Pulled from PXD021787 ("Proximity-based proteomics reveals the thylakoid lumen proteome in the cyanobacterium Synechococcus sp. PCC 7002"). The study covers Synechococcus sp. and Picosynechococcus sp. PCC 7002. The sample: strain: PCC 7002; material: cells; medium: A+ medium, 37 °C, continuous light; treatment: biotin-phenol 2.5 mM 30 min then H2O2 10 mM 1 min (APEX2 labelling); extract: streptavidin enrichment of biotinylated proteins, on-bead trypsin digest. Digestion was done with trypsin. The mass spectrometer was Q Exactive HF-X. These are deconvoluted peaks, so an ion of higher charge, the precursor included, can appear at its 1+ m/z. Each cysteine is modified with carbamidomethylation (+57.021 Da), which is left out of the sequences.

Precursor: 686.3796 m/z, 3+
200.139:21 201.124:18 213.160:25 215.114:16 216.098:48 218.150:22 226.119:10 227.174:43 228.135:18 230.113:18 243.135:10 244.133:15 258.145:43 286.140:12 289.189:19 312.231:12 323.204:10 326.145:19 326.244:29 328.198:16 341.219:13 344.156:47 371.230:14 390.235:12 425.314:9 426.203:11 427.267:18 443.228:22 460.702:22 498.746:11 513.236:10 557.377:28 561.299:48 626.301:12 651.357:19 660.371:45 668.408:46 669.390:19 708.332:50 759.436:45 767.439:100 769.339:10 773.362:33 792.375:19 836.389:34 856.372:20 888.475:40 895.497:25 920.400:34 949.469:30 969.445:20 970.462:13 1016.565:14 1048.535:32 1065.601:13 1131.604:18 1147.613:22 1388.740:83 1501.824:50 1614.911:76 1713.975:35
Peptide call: NTQVIISGIDKEVVGNTAAK, probability 0.99
Elemental formula: C88H153N25O31
Calculated mass: 2056.1164 Da
Share of listed intensity explained: 59%
Backbone bonds with an ion: 15 of 19
Source protein: Large ribosomal subunit protein uL6 (rplF, B1XJJ3)
Protein positions: 129-148
Residues the ladder does not order: N1-T2, G8-I9, G15-N16, A19-K20
Fragment annotation: 218.150 is y2; 289.189 is y3; 390.235 is y4; 561.299 is y6; 660.371 is y7; 759.436 is y8; 888.475 is y9; 1016.565 is y10; 1131.604 is y11; 651.357 is y13²⁺; 1388.740 is y14; 1501.824 is y15; 1614.911 is y16; 1713.975 is y17; 216.098 is b2; 344.156 is b3; 443.228 is b4; 669.390 is b6; 200.139 is y2-H2O; 201.124 is y2-NH3; 244.133 is y5-NH3²⁺; 326.145 is b3-H2O; 426.203 is b4-NH3; 213.160 is internal VI; 227.174 is internal II; 228.135 is internal QV; 230.113 is internal TQ; 258.145 is internal KE; 286.140 is internal GID; 326.244 is internal VII; 341.219 is internal QVI; 371.230 is internal IISG